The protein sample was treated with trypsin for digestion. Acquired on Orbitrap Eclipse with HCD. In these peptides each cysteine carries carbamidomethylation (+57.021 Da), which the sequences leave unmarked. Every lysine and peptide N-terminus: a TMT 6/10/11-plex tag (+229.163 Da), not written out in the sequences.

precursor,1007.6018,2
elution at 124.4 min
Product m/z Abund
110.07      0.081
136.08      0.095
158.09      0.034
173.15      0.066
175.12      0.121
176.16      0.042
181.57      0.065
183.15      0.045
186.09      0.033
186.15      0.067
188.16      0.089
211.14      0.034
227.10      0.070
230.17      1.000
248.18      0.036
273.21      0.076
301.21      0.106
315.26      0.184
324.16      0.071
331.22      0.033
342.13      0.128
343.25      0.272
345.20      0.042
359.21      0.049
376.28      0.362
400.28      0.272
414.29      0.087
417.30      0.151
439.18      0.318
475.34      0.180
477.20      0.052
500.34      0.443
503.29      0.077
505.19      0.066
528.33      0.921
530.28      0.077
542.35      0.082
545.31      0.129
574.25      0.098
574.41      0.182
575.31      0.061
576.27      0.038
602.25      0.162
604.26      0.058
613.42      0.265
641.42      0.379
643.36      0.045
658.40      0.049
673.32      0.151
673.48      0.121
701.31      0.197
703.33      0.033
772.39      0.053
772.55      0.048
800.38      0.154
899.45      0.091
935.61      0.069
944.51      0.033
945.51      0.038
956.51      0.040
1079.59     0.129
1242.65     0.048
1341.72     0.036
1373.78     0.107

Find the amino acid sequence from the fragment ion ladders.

The precursor has m/z 1007.6018 and charge 2+, which gives a neutral mass of 2013.189 Da.

y ions: C-terminus first, starting mass water plus a proton (19.018):
y1 376.28: +357.26 = K(+229.16)
y2 475.34: +99.06 = V
y3 574.41: +99.07 = V
y4 673.48: +99.07 = V
y5 772.55: +99.07 = V
y6 935.61: +163.06 = Y
y 1373.78: +438.17 = a stretch that the mass alone does not identify
Taking the last y ion from MH+ leaves 640.42 = a stretch that the mass alone does not identify

The b-ion series, read from the N-terminus, with a start of 1.007 (one proton):
b1 343.25: +342.24 = L/I with the terminal +229.16
b2 400.28: +57.03 = G
b3 528.33: +128.05 = Q
b4 641.42: +113.09 = L/I
b 1079.59: +438.17 = a stretch that the mass alone does not identify
b 1242.65: +163.06 = Y
b 1341.72: +99.07 = V

Partial sequence: LGQL[gap 438.17]YVVVVK. Read L as L or I.

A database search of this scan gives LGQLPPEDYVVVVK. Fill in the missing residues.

438.17 = PPED (calculated 438.175)
Calculated mass 2013.192 Da; observed 2013.189 Da.

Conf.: almost certain, 99%
Fragment matches: y1 +K at 376.28; y2 +V at 475.34; y3 +V at 574.41; y4 +V at 673.48; y5 +V at 772.55; y6 +Y at 935.61; y10 at 1373.78; b1 +L at 343.25; b2 +G at 400.28; b3 +Q at 528.33; b4 +L at 641.42; b8 at 1079.59; b9 +Y at 1242.65; b10 +V at 1341.72; a1 at 315.26; a3 at 500.34; a4 at 613.42; internal GQ-CO at 158.09; internal LP-CO at 183.15; internal GQ at 186.09; internal LP at 211.14; internal PE at 227.10; internal PPE at 324.16; internal PED at 342.13; internal PPED at 439.18; internal PEDY at 505.19; internal PPEDY at 602.25; internal PEDYV at 604.26; internal PPEDYV at 701.31; internal PEDYVV at 703.33; imm(Y) at 136.08; cleaved tag at 230.17